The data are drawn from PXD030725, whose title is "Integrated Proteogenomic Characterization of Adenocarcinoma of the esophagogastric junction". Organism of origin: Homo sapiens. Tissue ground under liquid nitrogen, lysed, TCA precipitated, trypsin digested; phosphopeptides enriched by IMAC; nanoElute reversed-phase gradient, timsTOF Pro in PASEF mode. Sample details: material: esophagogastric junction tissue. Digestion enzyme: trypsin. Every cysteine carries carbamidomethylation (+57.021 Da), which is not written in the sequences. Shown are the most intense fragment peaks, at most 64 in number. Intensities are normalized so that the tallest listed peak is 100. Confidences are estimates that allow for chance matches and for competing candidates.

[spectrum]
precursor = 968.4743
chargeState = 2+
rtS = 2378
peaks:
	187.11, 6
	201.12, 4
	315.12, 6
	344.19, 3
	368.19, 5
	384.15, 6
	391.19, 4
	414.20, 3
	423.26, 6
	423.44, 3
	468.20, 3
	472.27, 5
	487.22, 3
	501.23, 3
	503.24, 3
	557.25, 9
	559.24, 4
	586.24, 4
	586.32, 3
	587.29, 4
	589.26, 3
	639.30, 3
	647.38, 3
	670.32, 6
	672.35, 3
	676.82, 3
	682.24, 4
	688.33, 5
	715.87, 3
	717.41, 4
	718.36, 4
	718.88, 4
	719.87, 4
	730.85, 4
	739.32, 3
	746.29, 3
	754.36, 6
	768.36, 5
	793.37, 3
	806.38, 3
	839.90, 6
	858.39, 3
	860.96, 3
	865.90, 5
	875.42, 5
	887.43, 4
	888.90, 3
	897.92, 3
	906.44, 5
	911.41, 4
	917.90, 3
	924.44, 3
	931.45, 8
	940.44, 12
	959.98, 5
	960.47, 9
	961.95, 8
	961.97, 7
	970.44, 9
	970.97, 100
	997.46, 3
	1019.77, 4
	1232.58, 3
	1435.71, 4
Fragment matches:
- 187.11: b2
- 423.26: y3
- 501.23: b5
- 586.32: y4
- 718.36: y13 2+
- 739.32: b8-NH3
- 839.90: y15 2+
- 875.42: y16 2+
- 1435.71: y13
Top hit: SVANEPASHLESAGYYLK - tentative
Neutral mass: 1934.934 Da